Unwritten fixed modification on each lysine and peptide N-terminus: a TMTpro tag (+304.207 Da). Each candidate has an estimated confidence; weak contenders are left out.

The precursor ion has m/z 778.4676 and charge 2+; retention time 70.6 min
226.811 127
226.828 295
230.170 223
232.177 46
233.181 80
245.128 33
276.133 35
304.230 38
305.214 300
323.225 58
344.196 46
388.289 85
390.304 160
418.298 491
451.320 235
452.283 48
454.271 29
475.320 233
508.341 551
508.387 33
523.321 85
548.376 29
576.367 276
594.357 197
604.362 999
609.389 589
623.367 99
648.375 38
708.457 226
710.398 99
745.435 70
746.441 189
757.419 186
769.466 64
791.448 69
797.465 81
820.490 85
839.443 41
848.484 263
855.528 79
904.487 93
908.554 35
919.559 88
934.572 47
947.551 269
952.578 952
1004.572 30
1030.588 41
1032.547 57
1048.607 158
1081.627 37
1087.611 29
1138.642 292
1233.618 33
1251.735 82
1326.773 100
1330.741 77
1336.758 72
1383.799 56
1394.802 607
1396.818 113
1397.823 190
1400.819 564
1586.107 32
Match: LGEPFVTGK
Confidence in the match: confident, 99%
Precursor error: -3.9 ppm
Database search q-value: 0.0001
Stretches of unproven order: none
Ion assignments: 451.320 y1; 508.341 y2; 609.389 y3; 708.457 y4; 855.528 y5; 952.578 y6; 1081.627 y7; 1138.642 y8; 418.298 b1; 475.320 b2; 604.362 b3; 848.484 b5; 947.551 b6; 1048.607 b7; 934.572 y6-18; 1030.588 b7-18; 1087.611 b8-18; 390.304 a1; 576.367 a3; 820.490 a5; 919.559 a6; 769.466 prec-18^2; 245.128 internal PF; 344.196 internal PFV; 305.214 tag ion

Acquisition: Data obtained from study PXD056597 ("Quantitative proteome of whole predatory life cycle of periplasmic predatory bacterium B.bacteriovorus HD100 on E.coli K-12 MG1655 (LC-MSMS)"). The material is from Bdellovibrio bacteriovorus HD100. Experimental condition: strain: HD100 and K-12 MG1655; material: cell pellet; genotype: wild type; medium: Ca/HEPES buffer. The sample was digested using trypsin. Mass spectrometer used: Orbitrap Fusion Lumos.